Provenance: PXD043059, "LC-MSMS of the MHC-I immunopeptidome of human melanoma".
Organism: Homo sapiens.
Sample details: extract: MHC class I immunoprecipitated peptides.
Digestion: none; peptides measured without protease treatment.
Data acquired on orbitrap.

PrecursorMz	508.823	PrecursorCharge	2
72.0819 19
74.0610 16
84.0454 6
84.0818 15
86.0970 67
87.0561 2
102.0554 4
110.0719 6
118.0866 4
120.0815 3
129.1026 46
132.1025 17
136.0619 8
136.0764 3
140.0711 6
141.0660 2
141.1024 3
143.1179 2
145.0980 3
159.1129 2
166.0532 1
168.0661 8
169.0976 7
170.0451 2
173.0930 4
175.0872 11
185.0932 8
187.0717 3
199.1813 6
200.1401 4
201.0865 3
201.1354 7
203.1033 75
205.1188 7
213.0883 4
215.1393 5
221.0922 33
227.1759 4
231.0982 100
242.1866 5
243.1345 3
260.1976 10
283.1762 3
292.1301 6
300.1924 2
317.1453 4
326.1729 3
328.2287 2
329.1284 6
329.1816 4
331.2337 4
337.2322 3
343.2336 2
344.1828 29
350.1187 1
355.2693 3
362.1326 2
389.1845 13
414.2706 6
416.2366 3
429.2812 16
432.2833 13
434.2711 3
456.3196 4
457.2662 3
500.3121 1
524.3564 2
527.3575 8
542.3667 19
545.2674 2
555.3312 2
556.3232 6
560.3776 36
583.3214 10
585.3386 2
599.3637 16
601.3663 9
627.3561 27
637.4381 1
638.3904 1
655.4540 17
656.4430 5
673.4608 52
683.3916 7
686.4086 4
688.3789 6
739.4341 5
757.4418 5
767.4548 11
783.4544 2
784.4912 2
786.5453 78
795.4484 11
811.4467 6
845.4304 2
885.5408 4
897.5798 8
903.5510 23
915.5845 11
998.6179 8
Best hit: TEIIKTAKI
Confidence: very high, 99%
Protein: Mediator of RNA polymerase II transcription subunit 22 (MED22, Q15528)
Position in protein: 34-42
Assignments: a1 = 74.0610 | E-H2O immonium = 84.0454 | K-NH3 immonium = 84.0818 | L/I immonium = 86.0970 | E immonium = 102.0554 | y1 = 132.1025 | internal TA-CO = 145.0980 | internal TA = 173.0930 | internal II-CO = 199.1813 | internal AK = 200.1401 | a2 = 203.1033 | b2-H2O = 213.0883 | internal EI-CO = 215.1393 | internal II = 227.1759 | b2 = 231.0982 | y2-H2O = 242.1866 | internal EI = 243.1345 | y2 = 260.1976 | b3-H2O = 326.1729 | y6-H2O++ = 328.2287 | y3 = 331.2337 | y6++ = 337.2322 | internal IKT = 343.2336 | b3 = 344.1828 | internal IIK = 355.2693 | y4-H2O = 414.2706 | internal KTAK = 429.2812 | y4 = 432.2833 | b8-H2O++ = 434.2711 | internal IIKT = 456.3196 | b4 = 457.2662 | p-NH3++ = 500.3121 | y5-H2O = 542.3667 | y5 = 560.3776 | y6-H2O = 655.4540 | y6-NH3 = 656.4430 | y6 = 673.4608 | b6 = 686.4086 | b7-H2O = 739.4341 | b7 = 757.4418 | y7 = 786.5453 | b8 = 885.5408 | y8-H2O = 897.5798 | y8 = 915.5845